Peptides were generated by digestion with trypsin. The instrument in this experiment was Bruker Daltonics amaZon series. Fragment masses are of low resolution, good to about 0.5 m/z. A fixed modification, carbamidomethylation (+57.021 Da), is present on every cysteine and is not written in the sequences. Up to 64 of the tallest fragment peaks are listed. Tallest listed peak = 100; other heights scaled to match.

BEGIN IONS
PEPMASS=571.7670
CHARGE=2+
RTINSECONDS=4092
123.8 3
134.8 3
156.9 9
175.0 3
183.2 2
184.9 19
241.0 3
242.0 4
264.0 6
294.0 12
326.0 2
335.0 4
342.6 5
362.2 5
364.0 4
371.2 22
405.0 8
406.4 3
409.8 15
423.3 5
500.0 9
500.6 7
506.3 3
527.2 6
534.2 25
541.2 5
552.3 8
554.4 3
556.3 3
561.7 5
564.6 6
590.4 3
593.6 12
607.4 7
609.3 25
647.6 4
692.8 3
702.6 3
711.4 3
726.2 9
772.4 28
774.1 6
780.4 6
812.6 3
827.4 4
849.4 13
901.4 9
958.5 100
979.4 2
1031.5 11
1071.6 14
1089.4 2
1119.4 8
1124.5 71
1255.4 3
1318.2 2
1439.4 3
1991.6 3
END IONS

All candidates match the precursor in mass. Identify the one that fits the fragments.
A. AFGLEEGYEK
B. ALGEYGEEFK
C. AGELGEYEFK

The answer is B.

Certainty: firm, 99%
What each peak is: 294.0: y2; 371.2: b4; 423.3: y3; 506.3: a5; 534.2: b5; 552.3: y4; 609.3: y5; 772.4: y6; 849.4: b8; 901.4: y7; 958.5: y8; 979.4: b9-NH3; 1071.6: y9